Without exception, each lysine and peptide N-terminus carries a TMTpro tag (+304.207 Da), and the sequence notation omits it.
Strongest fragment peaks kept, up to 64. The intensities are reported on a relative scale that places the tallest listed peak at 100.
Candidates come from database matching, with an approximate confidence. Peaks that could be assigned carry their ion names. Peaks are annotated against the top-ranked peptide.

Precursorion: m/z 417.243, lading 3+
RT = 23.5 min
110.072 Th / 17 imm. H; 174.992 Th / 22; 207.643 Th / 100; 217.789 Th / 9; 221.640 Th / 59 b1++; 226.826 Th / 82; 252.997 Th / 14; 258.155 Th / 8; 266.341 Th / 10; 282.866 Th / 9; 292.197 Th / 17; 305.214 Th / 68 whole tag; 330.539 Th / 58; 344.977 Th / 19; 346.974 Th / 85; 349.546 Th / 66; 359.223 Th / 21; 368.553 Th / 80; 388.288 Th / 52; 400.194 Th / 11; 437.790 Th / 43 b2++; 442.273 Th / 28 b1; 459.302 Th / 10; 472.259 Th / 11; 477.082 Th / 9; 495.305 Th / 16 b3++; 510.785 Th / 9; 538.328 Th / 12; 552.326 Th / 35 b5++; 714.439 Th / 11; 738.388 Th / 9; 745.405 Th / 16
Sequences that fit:
#1 HKDGGAG: 75%
Observed mass: 1248.707 Da

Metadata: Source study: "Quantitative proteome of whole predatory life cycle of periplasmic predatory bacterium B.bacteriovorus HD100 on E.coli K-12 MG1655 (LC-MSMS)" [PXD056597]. The material is from Bdellovibrio bacteriovorus HD100. Sample details: strain: HD100 and K-12 MG1655; material: cell pellet; genotype: wild type; medium: Ca/HEPES buffer. The peptides result from digestion with trypsin. The mass spectrometer used for acquisition was Orbitrap Fusion Lumos.